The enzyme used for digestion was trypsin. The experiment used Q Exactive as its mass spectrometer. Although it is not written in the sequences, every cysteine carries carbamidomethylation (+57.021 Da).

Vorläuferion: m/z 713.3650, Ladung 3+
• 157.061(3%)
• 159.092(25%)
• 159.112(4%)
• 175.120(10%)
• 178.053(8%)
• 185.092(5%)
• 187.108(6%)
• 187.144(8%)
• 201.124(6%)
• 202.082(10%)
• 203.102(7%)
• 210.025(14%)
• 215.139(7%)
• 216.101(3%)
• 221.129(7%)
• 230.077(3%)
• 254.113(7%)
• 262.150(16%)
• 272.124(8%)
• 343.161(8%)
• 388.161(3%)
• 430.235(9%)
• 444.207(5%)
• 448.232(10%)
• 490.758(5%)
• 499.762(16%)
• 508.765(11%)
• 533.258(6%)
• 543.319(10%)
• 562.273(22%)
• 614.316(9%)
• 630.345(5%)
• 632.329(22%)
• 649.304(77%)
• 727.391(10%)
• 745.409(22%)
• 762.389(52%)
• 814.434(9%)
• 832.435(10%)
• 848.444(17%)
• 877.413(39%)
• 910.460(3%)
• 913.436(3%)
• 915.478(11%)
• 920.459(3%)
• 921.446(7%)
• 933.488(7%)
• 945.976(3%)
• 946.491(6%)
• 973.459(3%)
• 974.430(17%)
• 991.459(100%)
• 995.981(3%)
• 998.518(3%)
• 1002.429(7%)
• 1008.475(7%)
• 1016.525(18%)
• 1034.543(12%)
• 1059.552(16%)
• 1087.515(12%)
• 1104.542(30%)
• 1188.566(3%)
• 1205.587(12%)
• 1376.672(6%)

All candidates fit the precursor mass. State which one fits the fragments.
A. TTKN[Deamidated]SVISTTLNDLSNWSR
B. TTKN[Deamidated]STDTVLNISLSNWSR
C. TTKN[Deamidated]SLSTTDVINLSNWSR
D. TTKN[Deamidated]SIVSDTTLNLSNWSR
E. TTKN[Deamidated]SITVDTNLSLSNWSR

The answer is A, TTKN[Deamidated]SVISTTLNDLSNWSR. The counts of b and y ions that match are 18 for A, 9 for B, 9 for C, 11 for D and 9 for E.

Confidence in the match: 95%
Peak labels: 159.092: imm W, 159.112: internal SV-CO, 175.120: y1, 185.092: b2-H2O, 187.108: internal SV, 187.144: internal TL-CO, 201.124: internal IS, 202.082: internal SN, 203.102: b2, 215.139: internal TL, 230.077: internal ND, 262.150: y2, 343.161: internal LND, 388.161: internal SNW, 444.207: internal TLND, 448.232: y3, 508.765: b10-H2O(2+), 533.258: b5, 562.273: y4, 614.316: b6-H2O, 632.329: b6, 649.304: y5, 727.391: b7-H2O, 745.409: b7, 762.389: y6, 814.434: b8-H2O, 832.435: b8, 877.413: y7, 915.478: b9-H2O, 933.488: b9, 973.459: y8-H2O, 974.430: y8-NH3, 991.459: y8, 1016.525: b10-H2O, 1034.543: b10, 1087.515: y9-NH3, 1104.542: y9, 1188.566: y10-NH3, 1205.587: y10, 1376.672: b13